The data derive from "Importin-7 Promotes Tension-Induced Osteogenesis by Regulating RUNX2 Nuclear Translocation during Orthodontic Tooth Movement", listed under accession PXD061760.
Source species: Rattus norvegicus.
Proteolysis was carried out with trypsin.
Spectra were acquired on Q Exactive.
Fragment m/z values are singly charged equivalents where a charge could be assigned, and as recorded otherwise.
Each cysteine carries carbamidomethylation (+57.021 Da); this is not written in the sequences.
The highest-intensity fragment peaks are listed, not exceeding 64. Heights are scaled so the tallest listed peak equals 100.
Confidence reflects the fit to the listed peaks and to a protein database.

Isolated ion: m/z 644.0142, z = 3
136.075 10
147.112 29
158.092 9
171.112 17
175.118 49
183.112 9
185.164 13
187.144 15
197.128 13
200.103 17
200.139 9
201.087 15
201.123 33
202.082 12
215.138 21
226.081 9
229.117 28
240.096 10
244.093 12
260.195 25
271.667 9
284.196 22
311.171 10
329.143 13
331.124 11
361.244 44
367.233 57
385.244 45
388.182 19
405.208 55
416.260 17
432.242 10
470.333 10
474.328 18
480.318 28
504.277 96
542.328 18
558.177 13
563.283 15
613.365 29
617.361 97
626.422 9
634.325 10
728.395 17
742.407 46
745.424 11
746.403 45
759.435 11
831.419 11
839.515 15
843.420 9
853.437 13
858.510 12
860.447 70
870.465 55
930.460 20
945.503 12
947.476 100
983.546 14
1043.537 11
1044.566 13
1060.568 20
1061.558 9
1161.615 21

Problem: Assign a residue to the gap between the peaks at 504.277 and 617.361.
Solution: The distance between the peaks is 113.084, which fits the residue mass of leucine or isoleucine (L/I), 113.084.

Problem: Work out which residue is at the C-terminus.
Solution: Arginine (R).

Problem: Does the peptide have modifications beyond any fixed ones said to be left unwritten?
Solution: The answer is no.

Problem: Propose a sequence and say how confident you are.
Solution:
  KATLQAEQLSNELVTER (almost certain, 99%)

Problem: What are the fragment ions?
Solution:
y1: 175.118
y3: 405.208
y4: 504.277
y5: 617.361
y6: 746.403
y7: 860.447
y8: 947.476
y9: 1060.568
b2: 200.139
b5: 542.328
b5^2: 271.667
b6: 613.365
b7: 742.407
b8: 870.465
b9: 983.546
y1-NH3: 158.092
y3-NH3: 388.182
y6-H2O: 728.395
y7-NH3: 843.420
y9-NH3: 1043.537
b2-NH3: 183.112
b8-NH3: 853.437
internal-TL-CO: 187.144
internal-TL-H2O: 197.128
internal-QA: 200.103
internal-AE: 201.087
internal-LS: 201.123
internal-SN: 202.082
internal-TL: 215.138
internal-NE-H2O: 226.081
internal-NE: 244.093
internal-QAE: 329.143
internal-SNE: 331.124